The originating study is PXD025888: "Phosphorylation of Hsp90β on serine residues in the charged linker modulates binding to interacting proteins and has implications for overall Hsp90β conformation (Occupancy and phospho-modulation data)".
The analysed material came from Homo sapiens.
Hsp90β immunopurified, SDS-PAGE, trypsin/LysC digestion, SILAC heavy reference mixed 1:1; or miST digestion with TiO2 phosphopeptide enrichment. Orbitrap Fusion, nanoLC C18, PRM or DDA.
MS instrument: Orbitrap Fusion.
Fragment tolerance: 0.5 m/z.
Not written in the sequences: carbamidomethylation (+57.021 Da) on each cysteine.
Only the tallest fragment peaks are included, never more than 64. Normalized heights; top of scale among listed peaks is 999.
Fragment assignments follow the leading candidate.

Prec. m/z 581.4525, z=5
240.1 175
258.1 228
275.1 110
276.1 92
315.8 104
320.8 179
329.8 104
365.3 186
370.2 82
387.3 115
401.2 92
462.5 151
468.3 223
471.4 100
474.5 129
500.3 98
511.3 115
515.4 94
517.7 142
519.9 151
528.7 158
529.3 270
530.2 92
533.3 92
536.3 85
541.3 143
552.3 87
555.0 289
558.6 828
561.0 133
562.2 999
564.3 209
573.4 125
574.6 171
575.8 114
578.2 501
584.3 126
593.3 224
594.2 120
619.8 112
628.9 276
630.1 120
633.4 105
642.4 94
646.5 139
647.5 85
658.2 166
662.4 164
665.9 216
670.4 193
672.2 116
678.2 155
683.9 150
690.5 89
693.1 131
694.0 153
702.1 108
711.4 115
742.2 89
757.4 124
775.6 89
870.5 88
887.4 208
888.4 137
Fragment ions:
533.3  y(4)
662.4  y(5)
775.6  y(12)++
401.2  b(3)
529.3  b(4)
658.2  b(5)
329.8  b(5)++
757.4  b(6)
642.4  b(10)++
471.4  b(8)-H3PO4++
628.9  b(11)-H3PO4++
258.1  a(2) or y(2)-H2O
562.2  precursor-H3PO4^5
530.2  b(4) iso1
Top candidate: ERDKEVS(+79.97)DDEAEEKEDKEEEKEK, probability 0.99
PTMs: phosphorylation on S7
Theoretical neutral mass: 2902.2241 Da
Mass error: +0.7 ppm
Intensity explained: 27%
Bonds covered: 8 of 22